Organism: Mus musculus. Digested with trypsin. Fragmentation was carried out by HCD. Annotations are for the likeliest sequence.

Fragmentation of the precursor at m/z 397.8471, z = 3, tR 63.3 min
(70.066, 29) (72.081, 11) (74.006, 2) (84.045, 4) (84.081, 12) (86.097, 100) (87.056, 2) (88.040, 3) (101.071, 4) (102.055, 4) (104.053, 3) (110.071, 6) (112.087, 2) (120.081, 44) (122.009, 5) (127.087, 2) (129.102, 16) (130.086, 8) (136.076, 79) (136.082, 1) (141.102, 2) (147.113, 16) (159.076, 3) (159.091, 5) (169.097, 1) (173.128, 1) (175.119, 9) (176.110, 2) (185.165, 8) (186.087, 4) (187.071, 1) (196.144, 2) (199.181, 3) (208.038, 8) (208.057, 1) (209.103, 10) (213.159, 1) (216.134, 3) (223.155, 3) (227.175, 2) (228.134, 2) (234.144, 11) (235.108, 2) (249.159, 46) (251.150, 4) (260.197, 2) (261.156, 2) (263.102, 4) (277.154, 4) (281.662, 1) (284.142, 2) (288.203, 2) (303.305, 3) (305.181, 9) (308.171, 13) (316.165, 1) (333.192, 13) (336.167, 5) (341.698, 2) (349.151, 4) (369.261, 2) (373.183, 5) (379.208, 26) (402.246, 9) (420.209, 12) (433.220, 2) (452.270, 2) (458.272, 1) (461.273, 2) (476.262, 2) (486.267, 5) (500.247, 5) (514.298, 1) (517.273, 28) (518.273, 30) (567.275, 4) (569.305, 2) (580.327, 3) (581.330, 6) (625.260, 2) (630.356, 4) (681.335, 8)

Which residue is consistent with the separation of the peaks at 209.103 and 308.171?
Delta = 99.068; match: valine (V) (residue mass 99.068).

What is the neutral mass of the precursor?
That works out to 1190.519 Da: (m/z − 1.00728) × 3.

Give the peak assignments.
147.113 y1; 234.144 y2; 305.181 y3; 420.209 y4; 567.275 y5; 284.142 y5++; 209.103 b2; 308.171 b3; 379.208 b4; 476.262 b5; 625.260 b6; 129.102 y1-H2O; 130.086 y1-NH3; 216.134 y2-H2O; 70.066 immonium P; 72.081 immonium V; 84.081 immonium K-NH3; 88.040 immonium D; 110.071 immonium H; 120.081 immonium F

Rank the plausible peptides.
AHVAPC(+45.99)FDASK
Certainty: firm
Also possible: none close

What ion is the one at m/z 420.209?
The peak at m/z 420.209 is assigned to y4, which represents the last 4 residues (DASK), charge 1+.

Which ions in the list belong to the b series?
b2, b3, b4, b5 and b6.

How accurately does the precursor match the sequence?
Theoretical m/z 397.8477; mass error -1.5 ppm.